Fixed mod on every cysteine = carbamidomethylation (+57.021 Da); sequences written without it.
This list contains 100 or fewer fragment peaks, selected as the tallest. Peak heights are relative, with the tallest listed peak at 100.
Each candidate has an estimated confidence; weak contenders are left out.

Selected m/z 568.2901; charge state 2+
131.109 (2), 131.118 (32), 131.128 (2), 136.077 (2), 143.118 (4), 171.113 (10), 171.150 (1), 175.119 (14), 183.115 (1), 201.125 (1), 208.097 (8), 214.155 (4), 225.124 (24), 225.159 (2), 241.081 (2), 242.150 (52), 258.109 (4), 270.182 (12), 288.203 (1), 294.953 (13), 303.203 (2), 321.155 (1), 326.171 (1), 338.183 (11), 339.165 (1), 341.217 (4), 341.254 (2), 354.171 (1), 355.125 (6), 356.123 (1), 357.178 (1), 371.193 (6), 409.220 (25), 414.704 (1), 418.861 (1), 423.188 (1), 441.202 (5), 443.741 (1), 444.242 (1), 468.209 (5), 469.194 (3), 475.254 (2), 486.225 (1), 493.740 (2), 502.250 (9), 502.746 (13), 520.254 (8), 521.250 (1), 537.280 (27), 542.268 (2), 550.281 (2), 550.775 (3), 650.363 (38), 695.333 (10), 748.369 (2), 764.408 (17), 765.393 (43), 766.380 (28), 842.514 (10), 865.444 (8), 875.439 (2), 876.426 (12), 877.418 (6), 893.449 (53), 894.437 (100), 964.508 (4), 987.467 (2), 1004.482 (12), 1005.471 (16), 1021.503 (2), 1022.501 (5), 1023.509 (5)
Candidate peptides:
1. LQEN[Deamidated]LQAYR | 99%
PTMs: deamidation on N4
Molecular formula: C49H78N14O17
Precursor error: -1.1 ppm
Intensity explained: 60%
Backbone bonds with an ion: 8 of 8
Species: Homo sapiens
Measured neutral mass: 1134.566 Da
Ions assigned: y1 at 175.119, y2 at 338.183, y3 at 409.220, y4 at 537.280, y5 at 650.363, y6 at 765.393, y7 at 894.437, y8 at 1022.501, b2 at 242.150, b3 at 371.193, b4 at 486.225, y2-NH3 at 321.155, y4-NH3 at 520.254, y6-NH3 at 748.369, y7-H2O at 876.426, y8-H2O at 1004.482, y8-NH3 at 1005.471, y8-H2O 2+ at 502.746, b2-NH3 at 225.124, b4-H2O at 468.209, b4-NH3 at 469.194, a2 at 214.155, int. QE at 258.109, int. N[Deamidated]LQ at 357.178, Imm-Y at 136.077, y8 isotope at 1023.509

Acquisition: Sample: Homo sapiens. Enzyme: trypsin. The method of fragmentation was HCD.